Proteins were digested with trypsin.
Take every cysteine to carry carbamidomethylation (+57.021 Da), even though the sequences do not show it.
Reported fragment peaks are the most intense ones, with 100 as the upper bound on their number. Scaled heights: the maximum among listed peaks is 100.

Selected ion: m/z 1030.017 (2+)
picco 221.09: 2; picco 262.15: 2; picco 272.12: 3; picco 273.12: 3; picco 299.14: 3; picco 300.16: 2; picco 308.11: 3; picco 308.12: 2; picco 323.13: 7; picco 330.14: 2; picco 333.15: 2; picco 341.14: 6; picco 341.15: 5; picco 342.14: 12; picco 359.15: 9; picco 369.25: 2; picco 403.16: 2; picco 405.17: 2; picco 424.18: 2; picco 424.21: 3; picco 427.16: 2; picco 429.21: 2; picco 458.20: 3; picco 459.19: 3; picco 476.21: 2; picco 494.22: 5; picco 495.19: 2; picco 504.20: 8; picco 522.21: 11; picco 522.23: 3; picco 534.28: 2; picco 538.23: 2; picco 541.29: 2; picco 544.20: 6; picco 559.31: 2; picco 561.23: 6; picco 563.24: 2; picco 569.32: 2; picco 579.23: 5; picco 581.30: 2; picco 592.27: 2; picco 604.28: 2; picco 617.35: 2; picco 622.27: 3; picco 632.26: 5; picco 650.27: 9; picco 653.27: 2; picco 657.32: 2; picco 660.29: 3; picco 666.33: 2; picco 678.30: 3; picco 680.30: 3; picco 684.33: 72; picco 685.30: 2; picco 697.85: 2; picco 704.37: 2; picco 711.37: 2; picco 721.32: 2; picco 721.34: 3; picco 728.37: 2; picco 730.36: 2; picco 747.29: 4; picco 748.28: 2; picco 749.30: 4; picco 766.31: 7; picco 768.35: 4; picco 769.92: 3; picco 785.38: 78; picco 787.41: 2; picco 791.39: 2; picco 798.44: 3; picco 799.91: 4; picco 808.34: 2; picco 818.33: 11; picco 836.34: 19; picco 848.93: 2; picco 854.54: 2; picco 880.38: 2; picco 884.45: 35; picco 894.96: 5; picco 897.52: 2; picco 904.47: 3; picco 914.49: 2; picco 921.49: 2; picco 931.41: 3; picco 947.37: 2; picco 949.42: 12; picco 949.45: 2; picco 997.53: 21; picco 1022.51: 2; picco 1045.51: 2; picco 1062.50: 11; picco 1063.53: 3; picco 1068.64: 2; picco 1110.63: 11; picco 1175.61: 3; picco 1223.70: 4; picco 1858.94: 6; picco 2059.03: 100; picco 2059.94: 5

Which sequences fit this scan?
EAASYGADALLIVTPYYNK
Reliability: confident, 99%

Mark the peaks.
424.21 = y3, 684.33 = y5, 785.38 = y6, 884.45 = y7, 997.53 = y8, 1110.63 = y9, 1223.70 = y10, 1858.94 = y17, 272.12 = b3, 359.15 = b4, 522.21 = b5, 579.23 = b6, 650.27 = b7, 836.34 = b9, 949.42 = b10, 1062.50 = b11, 1175.61 = b12, 768.35 = y6-NH3, 341.15 = b4-H2O, 504.20 = b5-H2O, 561.23 = b6-H2O, 632.26 = b7-H2O, 747.29 = b8-H2O, 818.33 = b9-H2O, 931.41 = b10-H2O, 494.22 = a5, 622.27 = a7, 808.34 = a9, 2059.03 = precursor, 300.16 = internal DAL, 308.12 = internal SYG, 538.23 = internal PYYN

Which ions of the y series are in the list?
y3, y5, y6, y7, y8, y9, y10 and y17.

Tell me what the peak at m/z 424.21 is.
The peak at m/z 424.21 comes from y3, that is, the last 3 residues (YNK), charge 1+.

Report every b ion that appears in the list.
b3, b4, b5, b6, b7, b9, b10, b11 and b12.